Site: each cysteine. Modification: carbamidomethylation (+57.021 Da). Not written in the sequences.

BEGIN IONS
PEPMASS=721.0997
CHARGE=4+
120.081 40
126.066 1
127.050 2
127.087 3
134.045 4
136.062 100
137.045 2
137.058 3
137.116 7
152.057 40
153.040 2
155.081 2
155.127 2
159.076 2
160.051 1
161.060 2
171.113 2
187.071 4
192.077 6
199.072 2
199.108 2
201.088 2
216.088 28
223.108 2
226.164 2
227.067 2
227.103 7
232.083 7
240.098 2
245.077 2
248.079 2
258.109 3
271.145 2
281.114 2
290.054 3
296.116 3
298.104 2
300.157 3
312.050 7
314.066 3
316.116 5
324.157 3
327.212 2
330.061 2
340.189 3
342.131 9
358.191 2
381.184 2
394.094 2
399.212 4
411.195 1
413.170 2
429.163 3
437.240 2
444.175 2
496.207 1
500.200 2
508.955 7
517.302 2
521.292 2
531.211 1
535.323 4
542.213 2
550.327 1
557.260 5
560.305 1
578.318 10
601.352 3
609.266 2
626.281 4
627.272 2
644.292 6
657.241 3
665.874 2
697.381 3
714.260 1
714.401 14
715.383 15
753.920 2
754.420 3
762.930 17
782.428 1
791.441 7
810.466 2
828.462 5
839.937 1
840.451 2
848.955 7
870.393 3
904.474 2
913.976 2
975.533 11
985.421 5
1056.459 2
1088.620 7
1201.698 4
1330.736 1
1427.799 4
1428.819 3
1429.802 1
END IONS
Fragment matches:
| m/z | ion |
|---|---|
| 155.13 | y1 |
| 226.16 | y2 |
| 327.21 | y3 |
| 521.29 | y5 |
| 578.32 | y6 |
| 715.38 | y7 |
| 358.19 | y7^2+ |
| 828.46 | y8 |
| 975.53 | y9 |
| 1088.62 | y10 |
| 1201.70 | y11 |
| 601.35 | y11^2+ |
| 1330.74 | y12 |
| 665.87 | y12^2+ |
| 1427.80 | y13 |
| 714.40 | y13^2+ |
| 762.93 | y14^2+ |
| 508.96 | y14^3+ |
| 791.44 | y15^2+ |
| 848.96 | y16^2+ |
| 171.11 | b2 |
| 300.16 | b3 |
| 557.26 | b5 |
| 644.29 | b6 |
| 870.39 | b8 |
| 985.42 | b9 |
| 1056.46 | b10 |
| 137.12 | y1-18 |
| 560.31 | y6-18 |
| 753.92 | y14-18^2+ |
| 754.42 | y14-17^2+ |
| 782.43 | y15-18^2+ |
| 839.94 | y16-18^2+ |
| 840.45 | y16-17^2+ |
| 904.47 | y17-18^2+ |
| 411.20 | b4-18 |
| 626.28 | b6-18 |
| 627.27 | b6-17 |
| 298.10 | internal GEE-18 |
| 316.12 | internal GEE |
| 324.16 | internal PPE |
| 340.19 | internal PEL |
| 342.13 | internal PED |
| 381.18 | internal GPPE |
| 413.17 | internal PEDA |
| 429.16 | internal SPED |
| 437.24 | internal PPEL |
| 444.18 | internal GEEQ |
| 542.21 | internal PEDAE |
| 550.33 | internal PPELL |
| 657.24 | internal PEDAED |
| 120.08 | imm(F) |
| 1428.82 | y13 M+1 |
| 1429.80 | y13 M+2 |
Suggested sequence: IGEEQSPEDAEDGPPELLFIHGGHTAK[Label:13C(6)15N(2)] 99%
PTMs: a heavy SILAC label on K27; Molecular formula: C119[13C]6H189N31[15N]2O45; Bond coverage: 22 of 26; Measured neutral mass: 2880.370 Da

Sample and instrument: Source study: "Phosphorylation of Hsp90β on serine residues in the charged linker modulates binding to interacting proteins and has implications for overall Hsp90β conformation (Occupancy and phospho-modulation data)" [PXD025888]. Organism(s): Homo sapiens. MS instrument: Orbitrap Fusion.